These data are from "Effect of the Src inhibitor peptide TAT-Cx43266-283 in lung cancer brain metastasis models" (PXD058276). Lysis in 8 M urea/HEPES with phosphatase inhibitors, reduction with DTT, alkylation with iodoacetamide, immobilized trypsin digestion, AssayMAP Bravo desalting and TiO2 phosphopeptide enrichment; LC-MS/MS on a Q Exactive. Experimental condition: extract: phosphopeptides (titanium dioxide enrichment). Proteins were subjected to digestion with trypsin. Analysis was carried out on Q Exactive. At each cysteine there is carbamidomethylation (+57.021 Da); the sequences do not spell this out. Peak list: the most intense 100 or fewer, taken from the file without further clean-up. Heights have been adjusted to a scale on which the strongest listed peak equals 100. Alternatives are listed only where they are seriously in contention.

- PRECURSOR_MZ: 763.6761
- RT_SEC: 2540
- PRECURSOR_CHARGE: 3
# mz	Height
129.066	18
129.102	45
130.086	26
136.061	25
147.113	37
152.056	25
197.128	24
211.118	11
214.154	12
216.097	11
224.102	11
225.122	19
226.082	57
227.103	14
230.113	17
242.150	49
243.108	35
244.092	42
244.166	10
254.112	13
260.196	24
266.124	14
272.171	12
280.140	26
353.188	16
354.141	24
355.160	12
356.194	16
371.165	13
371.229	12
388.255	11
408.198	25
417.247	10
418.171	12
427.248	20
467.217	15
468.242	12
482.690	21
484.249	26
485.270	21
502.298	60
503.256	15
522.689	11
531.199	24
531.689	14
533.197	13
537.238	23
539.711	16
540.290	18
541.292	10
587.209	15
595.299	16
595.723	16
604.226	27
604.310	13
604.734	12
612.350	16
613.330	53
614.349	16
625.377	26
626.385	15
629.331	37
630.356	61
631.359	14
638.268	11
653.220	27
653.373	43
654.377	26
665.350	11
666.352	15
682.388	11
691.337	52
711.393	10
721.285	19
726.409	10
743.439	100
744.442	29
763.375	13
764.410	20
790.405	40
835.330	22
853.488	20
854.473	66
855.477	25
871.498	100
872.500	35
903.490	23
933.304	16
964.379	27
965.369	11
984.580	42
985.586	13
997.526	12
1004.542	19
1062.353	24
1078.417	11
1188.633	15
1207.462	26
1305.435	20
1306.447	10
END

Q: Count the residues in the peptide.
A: 19 residues.

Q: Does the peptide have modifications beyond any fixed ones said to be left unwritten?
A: Yes, it carries phosphorylation on S6.

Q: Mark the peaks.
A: 147.113 [y1], 260.196 [y2], 388.255 [y3], 502.298 [y4], 630.356 [y5], 743.439 [y6], 871.498 [y7], 984.580 [y8], 280.140 [b3], 408.198 [b4], 537.238 [b5], 933.304 [b8], 1062.353 [b9], 1305.435 [b11], 653.220 [b11(2+)], 129.102 [y1-18], 130.086 [y1-17], 371.229 [y3-17], 485.270 [y4-17], 613.330 [y5-17], 726.409 [y6-17], 854.473 [y7-17], 721.285 [b7-98], 835.330 [b8-98], 418.171 [b8-98(2+)], 964.379 [b9-98], 482.690 [b9-98(2+)], 1078.417 [b10-98], 539.711 [b10-98(2+)], 1207.462 [b11-98], 214.154 [int(IQ-28)], 216.097 [int(NE-28)], 226.082 [int(NE-18)], 242.150 [int(IQ)], 243.108 [int(QN)], 244.092 [int(NE)], 266.124 [int(HQ)], 356.194 [int(IQN)], 371.165 [int(QNQ)], 484.249 [int(QIQN)], 631.359 [y5 iso1], 744.442 [y6 iso1], 855.477 [y7-17 iso1], 872.500 [y7 iso1], 985.586 [y8 iso1], 1306.447 [b11 iso1]

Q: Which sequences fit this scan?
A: AAHQES[Phospho]DNENEIQIQNQLK
Reliability: 99%

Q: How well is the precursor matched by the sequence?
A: With a calculated m/z of 763.6763, the error comes to -0.2 ppm.